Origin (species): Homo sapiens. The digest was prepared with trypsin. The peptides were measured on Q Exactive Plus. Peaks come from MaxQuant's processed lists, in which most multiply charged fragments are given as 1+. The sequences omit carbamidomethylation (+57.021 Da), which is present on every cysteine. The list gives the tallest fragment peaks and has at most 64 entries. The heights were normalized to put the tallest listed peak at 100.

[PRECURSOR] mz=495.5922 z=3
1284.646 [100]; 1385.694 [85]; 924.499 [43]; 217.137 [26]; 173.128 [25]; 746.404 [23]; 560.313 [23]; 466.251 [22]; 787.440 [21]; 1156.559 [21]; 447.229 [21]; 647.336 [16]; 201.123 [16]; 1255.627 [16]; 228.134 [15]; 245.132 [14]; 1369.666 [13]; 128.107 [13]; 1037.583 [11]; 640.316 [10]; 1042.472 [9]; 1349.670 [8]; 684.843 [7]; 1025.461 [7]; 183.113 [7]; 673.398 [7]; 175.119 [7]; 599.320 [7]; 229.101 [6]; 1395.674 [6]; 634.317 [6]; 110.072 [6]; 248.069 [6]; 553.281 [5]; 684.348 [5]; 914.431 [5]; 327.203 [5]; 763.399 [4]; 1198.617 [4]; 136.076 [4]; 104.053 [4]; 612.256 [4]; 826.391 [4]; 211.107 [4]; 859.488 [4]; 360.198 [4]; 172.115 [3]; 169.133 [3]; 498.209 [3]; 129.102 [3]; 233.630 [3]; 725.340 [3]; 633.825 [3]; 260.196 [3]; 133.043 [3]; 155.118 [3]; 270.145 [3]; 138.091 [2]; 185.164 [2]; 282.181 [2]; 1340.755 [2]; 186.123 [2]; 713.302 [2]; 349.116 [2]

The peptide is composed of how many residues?
It has 13 residues.

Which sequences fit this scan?
VTSCIHNILSGQR, probability 99%

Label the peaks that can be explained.
110.072 imm(H)
133.043 imm(C(cam))
173.128 a2
175.119 y1
183.113 b2-H2O
201.123 b2
228.134 int. NI
248.069 int. SC
270.145 b3-H2O
349.116 int. TSC
360.198 y3
447.229 y4
498.209 int. SCIH
560.313 y5
633.825 y11-H2O++
634.317 y11-NH3++
673.398 y6
684.348 y12-H2O++
684.843 y12-NH3++
787.440 y7
924.499 y8
1037.583 y9
1284.646 y11
1385.694 y12

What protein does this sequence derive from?
Oxysterol-binding protein-related protein 3 (OSBPL3, Q9H4L5), residues 686 to 698.